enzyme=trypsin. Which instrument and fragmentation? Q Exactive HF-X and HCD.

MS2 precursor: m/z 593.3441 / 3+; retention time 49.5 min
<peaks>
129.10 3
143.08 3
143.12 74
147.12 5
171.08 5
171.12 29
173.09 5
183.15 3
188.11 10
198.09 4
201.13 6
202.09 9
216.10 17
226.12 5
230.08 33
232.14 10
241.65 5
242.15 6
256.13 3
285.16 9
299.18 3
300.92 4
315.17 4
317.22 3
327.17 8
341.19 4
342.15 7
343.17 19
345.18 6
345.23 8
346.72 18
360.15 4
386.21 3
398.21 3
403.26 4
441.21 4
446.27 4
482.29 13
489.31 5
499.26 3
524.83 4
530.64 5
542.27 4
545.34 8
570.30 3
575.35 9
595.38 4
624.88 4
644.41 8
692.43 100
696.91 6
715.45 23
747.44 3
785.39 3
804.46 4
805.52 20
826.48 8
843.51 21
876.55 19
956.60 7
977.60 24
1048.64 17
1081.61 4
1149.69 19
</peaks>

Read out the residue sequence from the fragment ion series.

The precursor has m/z 593.3441 and charge 3+, which gives a neutral mass of 1777.010 Da.

y series, C-terminal end first, starting from the mass of water plus a proton (19.018):
y2 232.14: +213.12 = a gap that may be G + R, or N + V (this step gives no order)
y3 345.23: +113.09 = L/I
y4 482.29: +137.06 = H
y5 595.38: +113.09 = L/I
y6 692.43: +97.05 = P
y7 805.52: +113.09 = L/I
y8 876.55: +71.03 = A
y9 977.60: +101.05 = T
y10 1048.64: +71.04 = A
y11 1149.69: +101.05 = T
From the last y ion to the intact peptide (MH+): 628.33 = a gap, left open

b series | from N-terminus | start H+ (1.007):
b2 171.12: +170.11 = a gap that may be A + V, or G + L/I (this step gives no order)
b3 285.16: +114.04 = N
b4 386.21: +101.05 = T

Joining the ladders at b 386.21 and y 1149.69: 243.13 = a gap that may be D + K, or R + S (this step gives no order)

Partial sequence: <gap 170.11>NT<gap 243.13>TATALPLHL<gap 213.12>. L stands for leucine or isoleucine, which have the same mass.

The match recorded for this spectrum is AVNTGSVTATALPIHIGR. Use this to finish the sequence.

The gap of 170.11 is AV, calculated 170.106.
The gap of 243.13 is GSV, calculated 243.122.
The gap of 213.12 is GR, calculated 213.123.
Calculated mass 1776.985 Da; observed 1777.010 Da.

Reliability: 0.99
Ion assignments:
* 143.12 = a2
* 171.12 = b2
* 173.09 = TA internal
* 188.11 = NT-CO internal
* 198.09 = NT-H2O internal
* 201.13 = VT internal
* 216.10 = NT internal
* 232.14 = y2
* 241.65 = y4++
* 285.16 = b3
* 315.17 = VNT internal
* 345.18 = TGSV internal
* 345.23 = y3
* 346.72 = y6++
* 386.21 = b4
* 403.26 = y7++
* 482.29 = y4
* 489.31 = y9++
* 524.83 = y10++
* 575.35 = y11++
* 595.38 = y5
* 624.88 = y12++
* 692.43 = y6
* 696.91 = y14++
* 747.44 = y15++
* 804.46 = y16++
* 805.52 = y7
* 876.55 = y8
* 977.60 = y9
* 1048.64 = y10
* 1149.69 = y11